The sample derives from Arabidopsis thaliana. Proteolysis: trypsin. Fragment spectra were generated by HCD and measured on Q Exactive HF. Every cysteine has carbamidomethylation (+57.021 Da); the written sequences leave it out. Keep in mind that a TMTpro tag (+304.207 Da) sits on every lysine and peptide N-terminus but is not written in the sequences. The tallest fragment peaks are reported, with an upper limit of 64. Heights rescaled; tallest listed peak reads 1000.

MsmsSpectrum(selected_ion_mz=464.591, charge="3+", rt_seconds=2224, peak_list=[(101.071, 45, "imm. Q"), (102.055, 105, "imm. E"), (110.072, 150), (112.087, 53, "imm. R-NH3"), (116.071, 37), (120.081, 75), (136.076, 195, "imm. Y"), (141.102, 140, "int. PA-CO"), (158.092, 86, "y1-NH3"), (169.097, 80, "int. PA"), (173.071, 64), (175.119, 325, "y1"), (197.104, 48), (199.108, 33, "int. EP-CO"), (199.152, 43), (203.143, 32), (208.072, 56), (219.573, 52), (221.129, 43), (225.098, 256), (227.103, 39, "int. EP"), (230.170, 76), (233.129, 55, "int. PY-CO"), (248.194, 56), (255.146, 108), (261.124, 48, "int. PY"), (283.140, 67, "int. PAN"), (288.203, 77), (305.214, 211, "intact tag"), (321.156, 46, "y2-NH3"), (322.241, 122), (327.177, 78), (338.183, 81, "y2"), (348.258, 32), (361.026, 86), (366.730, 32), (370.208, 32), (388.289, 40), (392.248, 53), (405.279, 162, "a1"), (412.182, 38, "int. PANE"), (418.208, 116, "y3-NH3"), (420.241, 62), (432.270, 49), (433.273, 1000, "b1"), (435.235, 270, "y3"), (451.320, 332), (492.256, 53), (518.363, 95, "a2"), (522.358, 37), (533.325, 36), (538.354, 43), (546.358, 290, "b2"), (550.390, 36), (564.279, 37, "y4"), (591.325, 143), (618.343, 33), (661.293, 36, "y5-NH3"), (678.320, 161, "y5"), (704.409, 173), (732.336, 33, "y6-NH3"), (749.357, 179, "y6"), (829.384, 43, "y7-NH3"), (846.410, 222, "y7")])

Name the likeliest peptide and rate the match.
* QIPANEPYR (confidence 99%)